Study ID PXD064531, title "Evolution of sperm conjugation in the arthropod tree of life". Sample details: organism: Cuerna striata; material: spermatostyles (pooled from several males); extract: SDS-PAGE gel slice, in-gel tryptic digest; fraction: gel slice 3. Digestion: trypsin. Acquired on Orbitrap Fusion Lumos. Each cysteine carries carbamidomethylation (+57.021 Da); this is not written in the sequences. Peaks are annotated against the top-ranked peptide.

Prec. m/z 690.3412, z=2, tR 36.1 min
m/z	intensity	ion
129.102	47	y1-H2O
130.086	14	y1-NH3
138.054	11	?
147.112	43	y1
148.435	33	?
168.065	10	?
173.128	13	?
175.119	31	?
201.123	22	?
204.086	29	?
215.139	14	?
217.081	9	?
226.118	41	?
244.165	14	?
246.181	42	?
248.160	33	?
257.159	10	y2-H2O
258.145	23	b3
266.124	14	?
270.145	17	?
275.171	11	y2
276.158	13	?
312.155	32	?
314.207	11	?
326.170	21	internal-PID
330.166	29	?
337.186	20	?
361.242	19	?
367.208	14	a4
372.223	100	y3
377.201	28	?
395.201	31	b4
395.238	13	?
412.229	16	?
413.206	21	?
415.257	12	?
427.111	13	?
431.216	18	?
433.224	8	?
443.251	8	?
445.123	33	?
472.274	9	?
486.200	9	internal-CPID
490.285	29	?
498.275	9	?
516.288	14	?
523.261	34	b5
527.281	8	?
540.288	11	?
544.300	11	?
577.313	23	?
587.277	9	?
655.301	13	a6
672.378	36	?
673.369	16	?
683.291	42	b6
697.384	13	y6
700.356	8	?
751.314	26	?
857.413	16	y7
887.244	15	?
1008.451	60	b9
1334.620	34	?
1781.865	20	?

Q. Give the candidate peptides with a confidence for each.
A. SGLHQCPIDPQK - 99%
Looks chimeric with: LSETIHISHDTK/2 at m/z 690.86, with 201.123 b2; 248.160 y2; 330.166 b3; 431.216 b4; 544.300 b5; 587.277 y5; 700.356 y6